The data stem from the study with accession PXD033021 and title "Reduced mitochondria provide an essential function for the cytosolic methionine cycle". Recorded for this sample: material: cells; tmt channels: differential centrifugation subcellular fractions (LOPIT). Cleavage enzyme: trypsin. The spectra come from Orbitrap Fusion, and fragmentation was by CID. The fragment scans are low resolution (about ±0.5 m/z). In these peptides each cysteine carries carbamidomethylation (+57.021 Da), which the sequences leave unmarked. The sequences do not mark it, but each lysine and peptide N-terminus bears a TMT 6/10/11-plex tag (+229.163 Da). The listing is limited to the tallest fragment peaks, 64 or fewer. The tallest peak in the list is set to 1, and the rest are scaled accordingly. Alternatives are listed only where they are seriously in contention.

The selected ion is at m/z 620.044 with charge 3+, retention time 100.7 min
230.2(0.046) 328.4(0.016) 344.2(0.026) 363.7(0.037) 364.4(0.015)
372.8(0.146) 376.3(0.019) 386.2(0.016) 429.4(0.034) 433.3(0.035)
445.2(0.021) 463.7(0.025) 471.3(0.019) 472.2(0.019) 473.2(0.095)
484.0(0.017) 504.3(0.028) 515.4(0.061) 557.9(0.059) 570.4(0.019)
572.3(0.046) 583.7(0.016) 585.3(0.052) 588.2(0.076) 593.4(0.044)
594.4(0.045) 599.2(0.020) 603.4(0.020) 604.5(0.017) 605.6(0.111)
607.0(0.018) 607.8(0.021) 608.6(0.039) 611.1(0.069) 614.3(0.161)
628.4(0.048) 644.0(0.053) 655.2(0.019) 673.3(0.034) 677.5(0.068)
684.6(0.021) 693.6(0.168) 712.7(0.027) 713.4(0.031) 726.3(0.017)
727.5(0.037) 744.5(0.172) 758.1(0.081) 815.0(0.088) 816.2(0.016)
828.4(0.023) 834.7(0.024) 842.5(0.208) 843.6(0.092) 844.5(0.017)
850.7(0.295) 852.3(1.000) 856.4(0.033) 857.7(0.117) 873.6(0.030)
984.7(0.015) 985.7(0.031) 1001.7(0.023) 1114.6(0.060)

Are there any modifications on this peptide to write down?
No, none.

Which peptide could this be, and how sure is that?
NEVTALQEVLKR
Conf.: near certain

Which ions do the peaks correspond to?
ion	m/z
b1	344.2
y4^2 or b5^2	372.8
b6^2	429.4
a2	445.2
b2	473.2
y2-NH3	515.4
b3	572.3
y8^2	593.4
precursor-H2O^3	614.3
y3-NH3	628.4
y9^2	644.0
b4	673.3
y10^2	693.6
y4	744.5
y11^2	758.1
b11^2	842.5
b6	857.7
y5	873.6
y6	1001.7

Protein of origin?
40S ribosomal protein S12 (PAPYR_5805, A0ABQ8UL29), residues 270 to 281.

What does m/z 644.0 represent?
The peak at m/z 644.0 is y9^2: the last 9 residues (TALQEVLKR), charge 2+.